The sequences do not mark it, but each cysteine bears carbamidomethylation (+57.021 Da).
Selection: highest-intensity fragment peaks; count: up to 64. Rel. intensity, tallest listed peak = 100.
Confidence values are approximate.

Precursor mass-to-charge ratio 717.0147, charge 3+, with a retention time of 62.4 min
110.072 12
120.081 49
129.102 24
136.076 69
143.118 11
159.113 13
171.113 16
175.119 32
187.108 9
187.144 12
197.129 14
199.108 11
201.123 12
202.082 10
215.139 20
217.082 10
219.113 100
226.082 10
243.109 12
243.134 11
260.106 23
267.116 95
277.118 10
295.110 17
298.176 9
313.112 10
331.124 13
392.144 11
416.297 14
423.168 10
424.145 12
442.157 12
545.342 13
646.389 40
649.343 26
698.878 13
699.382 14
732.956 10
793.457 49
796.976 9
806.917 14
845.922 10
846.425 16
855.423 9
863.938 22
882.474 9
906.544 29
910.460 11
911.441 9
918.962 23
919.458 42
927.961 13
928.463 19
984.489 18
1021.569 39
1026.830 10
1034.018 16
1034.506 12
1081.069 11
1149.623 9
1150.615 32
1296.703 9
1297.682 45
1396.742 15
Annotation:
175.119 → y1 +R
416.297 → y3 +LK
545.342 → y4 +E
646.389 → y5 +T
793.457 → y6 +F
906.544 → y7 +L
1021.569 → y8 +D
1150.615 → y9 +Q[+0.9840]
1297.682 → y10 +F
649.343 → y10^2
1396.742 → y11 +V
698.878 → y11^2
806.917 → y13^2 +SE
863.938 → y14^2 +N
927.961 → y15^2 +Q
295.110 → b2 +YM
423.168 → b3 +Q
855.423 → y14-17^2
918.962 → y15-18^2
919.458 → y15-17^2
984.489 → y16-18^2
267.116 → a2
202.082 → NS internal
215.139 → EL-28 internal
217.082 → SE internal
243.109 → QN internal
243.134 → EL internal
260.106 → MQ internal
277.118 → FQ[+0.9840] internal
313.112 → NSE-18 internal
331.124 → NSE internal
392.144 → FQ[+0.9840]D internal
120.081 → imm F
136.076 → imm Y
699.382 → y11^2 M+1
928.463 → y15^2 M+1
Top candidate: YMQNSEVFQ[+0.9840]DLFTELKR
Reliability: 0.99
Modified residues: deamidation on Q9 | Elemental formula: C96H145N23O31S | Monoisotopic mass: 2148.0198 Da | Precursor mass error: +1.2 ppm | Matched intensity: 68%

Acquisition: The sample material stems from Homo sapiens. Note that fragmentation was by HCD.